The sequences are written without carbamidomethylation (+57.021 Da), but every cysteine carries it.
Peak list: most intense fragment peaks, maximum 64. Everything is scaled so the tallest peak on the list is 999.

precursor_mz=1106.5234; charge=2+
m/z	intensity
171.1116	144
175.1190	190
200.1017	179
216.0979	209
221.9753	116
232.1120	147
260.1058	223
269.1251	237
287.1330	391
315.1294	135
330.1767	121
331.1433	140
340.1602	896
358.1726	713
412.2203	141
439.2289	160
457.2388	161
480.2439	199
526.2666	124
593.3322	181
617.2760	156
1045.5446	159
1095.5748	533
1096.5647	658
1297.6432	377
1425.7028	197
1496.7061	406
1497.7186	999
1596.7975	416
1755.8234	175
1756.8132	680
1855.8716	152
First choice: SAGAAVCVAESNPELYLDFAK (very likely)
Elemental formula: C97H150N24O33S | Monoisotopic mass: 2211.0518 Da | Cleavages seen: 10 of 20 | Observed mass: 2211.032 Da
Fragment assignments: {"340.1602": "b5-H2O", "358.1726": "b5", "1095.5748": "y9", "1496.7061": "y13", "287.1330": "b4", "269.1251": "b4-H2O", "260.1058": "int VC", "216.0979": "b3", "480.2439": "y4", "1425.7028": "y12", "593.3322": "y5", "200.1017": "int AGA", "1755.8234": "y15", "457.2388": "b6", "439.2289": "b6-H2O", "617.2760": "b7", "232.1120": "int VC-CO", "171.1116": "int AV", "331.1433": "int AVC", "330.1767": "a5"}

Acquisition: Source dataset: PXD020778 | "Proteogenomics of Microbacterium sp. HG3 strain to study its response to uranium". organism=Microbacterium sp. Recorded for this sample: strain: HG3. Enzyme used for proteolysis: trypsin. Mass spectrometer used: Q Exactive HF.